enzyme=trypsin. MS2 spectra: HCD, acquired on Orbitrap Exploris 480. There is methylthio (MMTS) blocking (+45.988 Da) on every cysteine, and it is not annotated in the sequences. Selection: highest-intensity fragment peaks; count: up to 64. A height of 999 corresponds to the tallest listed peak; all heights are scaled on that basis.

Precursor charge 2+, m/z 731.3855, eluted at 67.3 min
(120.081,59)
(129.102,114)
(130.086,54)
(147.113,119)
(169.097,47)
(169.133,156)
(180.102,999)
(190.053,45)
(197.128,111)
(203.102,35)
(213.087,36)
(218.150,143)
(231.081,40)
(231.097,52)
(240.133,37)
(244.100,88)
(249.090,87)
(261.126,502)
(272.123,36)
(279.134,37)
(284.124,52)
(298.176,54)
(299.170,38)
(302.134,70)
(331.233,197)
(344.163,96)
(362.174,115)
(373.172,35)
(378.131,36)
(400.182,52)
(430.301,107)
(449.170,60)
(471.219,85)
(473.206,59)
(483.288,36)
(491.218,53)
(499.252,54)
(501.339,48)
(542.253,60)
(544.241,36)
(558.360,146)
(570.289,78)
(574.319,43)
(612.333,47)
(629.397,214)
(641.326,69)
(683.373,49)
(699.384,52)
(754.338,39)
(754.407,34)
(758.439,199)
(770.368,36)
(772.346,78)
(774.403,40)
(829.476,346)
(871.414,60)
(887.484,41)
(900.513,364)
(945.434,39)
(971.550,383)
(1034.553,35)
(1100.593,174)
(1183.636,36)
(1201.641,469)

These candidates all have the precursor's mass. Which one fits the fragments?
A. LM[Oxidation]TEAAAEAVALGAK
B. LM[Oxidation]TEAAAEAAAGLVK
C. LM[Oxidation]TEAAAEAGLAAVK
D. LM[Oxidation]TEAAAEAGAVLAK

Answer: D

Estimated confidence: 99%
Interpreted peaks: 129.102 -> y(1)-H2O, 130.086 -> y(1)-NH3, 147.113 -> y(1), 197.128 -> b(2)-CH4SO, 203.102 -> int(TE-CO), 213.087 -> int(TE-H2O), 218.150 -> y(2), 231.081 -> int(M[Oxidation]T-H2O), 231.097 -> int(TE), 249.090 -> int(M[Oxidation]T), 261.126 -> b(2), 272.123 -> int(EAA), 284.124 -> int(TEA-H2O), 298.176 -> b(3)-CH4SO, 299.170 -> int(AGAV), 302.134 -> int(TEA), 331.233 -> y(3), 344.163 -> b(3)-H2O, 362.174 -> b(3), 373.172 -> int(TEAA), 378.131 -> int(M[Oxidation]TE), 430.301 -> y(4), 449.170 -> int(M[Oxidation]TEA), 473.206 -> b(4)-H2O, 491.218 -> b(4), 501.339 -> y(5), 544.241 -> b(5)-H2O, 558.360 -> y(6), 629.397 -> y(7), 699.384 -> precursor-CH4SO 2+, 758.439 -> y(8), 829.476 -> y(9), 900.513 -> y(10), 971.550 -> y(11), 1100.593 -> y(12), 1183.636 -> y(13)-H2O, 1201.641 -> y(13)